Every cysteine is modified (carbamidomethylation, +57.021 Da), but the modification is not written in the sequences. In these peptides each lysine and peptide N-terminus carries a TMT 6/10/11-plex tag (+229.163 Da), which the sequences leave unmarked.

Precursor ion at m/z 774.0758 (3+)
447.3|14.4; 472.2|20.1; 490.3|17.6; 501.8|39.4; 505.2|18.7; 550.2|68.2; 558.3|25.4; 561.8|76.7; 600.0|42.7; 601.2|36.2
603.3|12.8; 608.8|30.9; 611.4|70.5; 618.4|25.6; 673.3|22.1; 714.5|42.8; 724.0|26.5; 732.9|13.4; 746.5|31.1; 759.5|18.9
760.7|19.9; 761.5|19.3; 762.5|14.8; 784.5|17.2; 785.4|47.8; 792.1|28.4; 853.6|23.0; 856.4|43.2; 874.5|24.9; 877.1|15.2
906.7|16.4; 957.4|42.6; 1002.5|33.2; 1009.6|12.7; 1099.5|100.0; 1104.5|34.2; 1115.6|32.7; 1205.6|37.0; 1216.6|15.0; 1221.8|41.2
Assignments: y3 at 472.2, y4 at 601.2, y5 at 714.5, y6 at 785.4, y7 at 856.4, y8 at 957.4, y9 at 1104.5, y10 at 1205.6, y10^2+ at 603.3, b2 at 490.3, b3 at 618.4, b4 at 746.5, b5 at 874.5, b6 at 1002.5, b7 at 1115.6, b7^2+ at 558.3, b8 at 1216.6, b8^2+ at 608.8, b10^2+ at 732.9, b8-H2O^2+ at 600.0, b9-H2O^2+ at 673.3, b11-H2O^2+ at 759.5, y12^2+ or b10-H2O^2+ at 724.0
Candidates:
1. LFQQQQLTFTAALEHCR (prob. 0.99)
Chemical formula: C100[13C]4H163N28[15N]O29S
Protein's organism: Homo sapiens
Measured neutral mass: 2319.206 Da
Stretches of unproven order: L1-F2, H15-R17

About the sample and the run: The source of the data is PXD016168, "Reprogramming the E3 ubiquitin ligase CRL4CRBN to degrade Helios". The sample under study is from Homo sapiens. Experimental condition: run type: fraction series; strain: Jurkat; material: cells; health: T-cell acute lymphoblastic leukemia cell line; time: 4 hours; tmt channels: vehicle (DMSO) x3, ALV1 1 µM, ALV2 1 µM; fraction: 1. Digested with trypsin. MS instrument: Orbitrap Fusion Lumos | fragmentation: CID. Expect fragment mass errors of up to 0.5 m/z.